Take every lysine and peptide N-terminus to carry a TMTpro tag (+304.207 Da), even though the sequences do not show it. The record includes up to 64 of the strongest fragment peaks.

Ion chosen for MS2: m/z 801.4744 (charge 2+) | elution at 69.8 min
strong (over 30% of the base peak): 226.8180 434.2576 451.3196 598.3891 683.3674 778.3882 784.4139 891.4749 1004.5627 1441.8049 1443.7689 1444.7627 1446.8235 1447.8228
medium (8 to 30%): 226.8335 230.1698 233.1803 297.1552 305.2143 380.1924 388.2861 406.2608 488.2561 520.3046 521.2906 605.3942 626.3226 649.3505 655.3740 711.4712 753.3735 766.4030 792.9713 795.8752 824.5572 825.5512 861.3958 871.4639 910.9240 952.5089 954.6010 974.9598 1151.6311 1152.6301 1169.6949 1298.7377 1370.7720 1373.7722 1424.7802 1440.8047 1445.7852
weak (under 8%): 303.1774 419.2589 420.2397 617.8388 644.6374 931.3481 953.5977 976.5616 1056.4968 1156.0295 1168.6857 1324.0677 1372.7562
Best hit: ESQELLFK
Posterior probability: 99%
Modifications: only the fixed ones
Formula: C61[13C]14H122N12[15N]4O21
Monoisotopic mass: 1600.9322 Da
Bond coverage: 7 of 7
Organism: Bdellovibrio bacteriovorus
Identified fragments: {"y2": 598.3891, "b4": 778.3882, "b5": 891.4749, "b1": 434.2576, "y1": 451.3196, "b6": 1004.5627, "y3": 711.4712, "cleaved tag": 305.2143, "y4": 824.5572, "p-NH3++": 792.9713, "b2": 521.2906, "b3": 649.3505, "b7": 1151.6311, "a1": 406.2608, "y7": 1168.6857, "y5": 953.5977, "a6": 976.5616}

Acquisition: Sample from Bdellovibrio bacteriovorus HD100. Sample conditions: strain: HD100 and K-12 MG1655; material: cell pellet; genotype: wild type; medium: Ca/HEPES buffer. The digest was prepared with trypsin. These spectra were measured on Orbitrap Fusion Lumos.